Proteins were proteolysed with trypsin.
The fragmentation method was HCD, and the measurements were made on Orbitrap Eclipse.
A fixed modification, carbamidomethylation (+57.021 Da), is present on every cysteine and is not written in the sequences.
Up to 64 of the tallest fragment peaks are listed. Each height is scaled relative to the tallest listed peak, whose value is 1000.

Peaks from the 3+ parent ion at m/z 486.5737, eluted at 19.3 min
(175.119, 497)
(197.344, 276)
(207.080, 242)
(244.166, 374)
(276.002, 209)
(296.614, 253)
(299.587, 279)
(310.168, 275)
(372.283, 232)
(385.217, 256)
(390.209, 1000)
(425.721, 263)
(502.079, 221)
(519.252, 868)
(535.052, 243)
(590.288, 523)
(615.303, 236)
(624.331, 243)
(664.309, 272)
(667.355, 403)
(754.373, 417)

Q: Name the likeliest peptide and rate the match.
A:
  LDRPAGGSNAESQR (99%)

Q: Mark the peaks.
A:
175.119  y1
385.217  b3
390.209  y3
519.252  y4
590.288  y5
615.303  y12^2
664.309  y13-NH3^2
667.355  b7
754.373  b8

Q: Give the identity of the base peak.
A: The peak at m/z 390.209 is y3: the last 3 residues (SQR), charge 1+.

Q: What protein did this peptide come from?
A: Enhancer of mRNA-decapping protein 4 (Edc4, A0A9J7FMR8), residues 22 to 35 (not unique: other genes encoding it, 1).

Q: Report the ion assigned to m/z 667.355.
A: The annotation at m/z 667.355 is b7, which stands for the first 7 residues (LDRPAGG), charge 1+.